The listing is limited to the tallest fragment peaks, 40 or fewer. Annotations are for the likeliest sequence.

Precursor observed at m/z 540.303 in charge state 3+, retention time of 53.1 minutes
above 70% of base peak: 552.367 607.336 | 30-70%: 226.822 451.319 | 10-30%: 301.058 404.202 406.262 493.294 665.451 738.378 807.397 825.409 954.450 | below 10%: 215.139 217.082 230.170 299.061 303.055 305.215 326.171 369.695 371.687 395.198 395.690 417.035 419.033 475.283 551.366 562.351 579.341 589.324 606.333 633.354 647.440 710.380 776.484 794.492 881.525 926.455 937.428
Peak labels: y1 +K[+304.2071] (451.319); y2 +T (552.367); y3 +L (665.451); y4 +E (794.492); y5 +S (881.525); b1 +[+304.2071]-T (406.262); b2 +S (493.294); b3 +N (607.336); b4 +M (738.378); b5 +S (825.409); b6 +E (954.450); y3-H2O (647.440); y4-H2O (776.484); b2-H2O (475.283); b3-H2O (589.324); b5-H2O (807.397); b6-NH3 (937.428); a3 (579.341); a4 (710.380); a6 (926.455); LT internal (215.139); SE internal (217.082); intact tag (305.215)
Best match: [+304.2071]-TSNMSELTK[+304.2071] (prob. 99%)
Modified residues: a TMTpro tag on the N-terminus and a TMTpro tag on K9; Elemental formula: C56[13C]14H121N13[15N]4O23S; Calculated monoisotopic mass: 1617.8893 Da; Share of listed intensity explained: 75%; Cleavages seen: 8 of 8; Observed mass: 1617.887 Da

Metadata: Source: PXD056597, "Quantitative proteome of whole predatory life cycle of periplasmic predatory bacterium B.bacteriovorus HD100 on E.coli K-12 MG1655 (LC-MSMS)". The sample material stems from Bdellovibrio bacteriovorus HD100. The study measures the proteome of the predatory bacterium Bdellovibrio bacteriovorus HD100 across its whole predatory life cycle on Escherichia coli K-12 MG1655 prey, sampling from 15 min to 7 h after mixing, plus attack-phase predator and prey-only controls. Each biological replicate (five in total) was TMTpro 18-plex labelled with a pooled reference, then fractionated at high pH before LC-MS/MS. Experimental condition: strain: HD100 and K-12 MG1655; material: cell pellet; genotype: wild type; medium: Ca/HEPES buffer. Cleaved with trypsin. These spectra were measured on Orbitrap Fusion Lumos.